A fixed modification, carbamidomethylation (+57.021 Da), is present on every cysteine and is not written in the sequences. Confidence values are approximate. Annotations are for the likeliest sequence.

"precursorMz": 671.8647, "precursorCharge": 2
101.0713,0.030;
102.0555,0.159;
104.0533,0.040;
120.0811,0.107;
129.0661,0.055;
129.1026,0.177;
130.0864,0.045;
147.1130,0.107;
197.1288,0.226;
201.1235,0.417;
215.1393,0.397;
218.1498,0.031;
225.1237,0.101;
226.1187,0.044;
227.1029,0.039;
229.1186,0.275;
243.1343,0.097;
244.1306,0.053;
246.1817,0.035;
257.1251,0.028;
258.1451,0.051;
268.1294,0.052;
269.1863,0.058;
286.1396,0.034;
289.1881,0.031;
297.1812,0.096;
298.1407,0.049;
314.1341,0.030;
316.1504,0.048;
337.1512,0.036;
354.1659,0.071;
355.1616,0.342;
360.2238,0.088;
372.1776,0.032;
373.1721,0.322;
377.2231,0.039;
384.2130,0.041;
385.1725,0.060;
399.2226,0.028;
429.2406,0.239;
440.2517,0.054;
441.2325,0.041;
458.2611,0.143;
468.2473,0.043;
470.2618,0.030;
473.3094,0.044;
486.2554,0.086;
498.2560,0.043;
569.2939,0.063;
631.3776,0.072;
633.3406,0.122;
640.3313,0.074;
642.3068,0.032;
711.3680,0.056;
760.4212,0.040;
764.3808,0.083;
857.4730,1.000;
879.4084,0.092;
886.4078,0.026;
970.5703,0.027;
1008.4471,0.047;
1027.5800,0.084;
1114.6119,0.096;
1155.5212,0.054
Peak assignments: 147.1130: y1, 218.1498: y2, 289.1881: y3, 360.2238: y4, 473.3094: y5, 631.3776: y7, 760.4212: y8, 857.4730: y9, 429.2406: y9++, 1027.5800: y11, 1114.6119: y12, 229.1186: b2, 316.1504: b3, 373.1721: b4, 486.2554: b5, 129.1026: y1-H2O, 130.0864: y1-NH3, 298.1407: b3-H2O, 355.1616: b4-H2O, 468.2473: b5-H2O, 201.1235: a2, 458.2611: a5, 227.1029: int. PE, 258.1451: int. LSG, 314.1341: int. PES, 385.1725: int. PESA, 498.2560: int. PESAI, 569.2939: int. PESAIA, 102.0555: imm(E)
Potential peptides: {"DLSGLPESAIAAAK": "99%"}
Modified residues: none; Molecular formula: C58H99N15O21; Calculated monoisotopic mass: 1341.7140 Da; Precursor error: +0.6 ppm; Share of listed intensity explained: 63%; Backbone bonds with an ion: 11 of 13; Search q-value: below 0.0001; From protein: oligopeptidase A (prlC, A0A6L9JNL0); Residues: 186-199; Neutral mass: 1341.715 Da

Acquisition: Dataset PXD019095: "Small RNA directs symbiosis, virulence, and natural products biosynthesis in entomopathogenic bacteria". The sample comes from Photorhabdus laumondii. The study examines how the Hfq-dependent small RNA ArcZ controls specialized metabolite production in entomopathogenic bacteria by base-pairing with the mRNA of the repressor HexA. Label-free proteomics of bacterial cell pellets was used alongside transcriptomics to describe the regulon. Peptides were generated by digestion with trypsin. Mass spectrometer used: Q Exactive.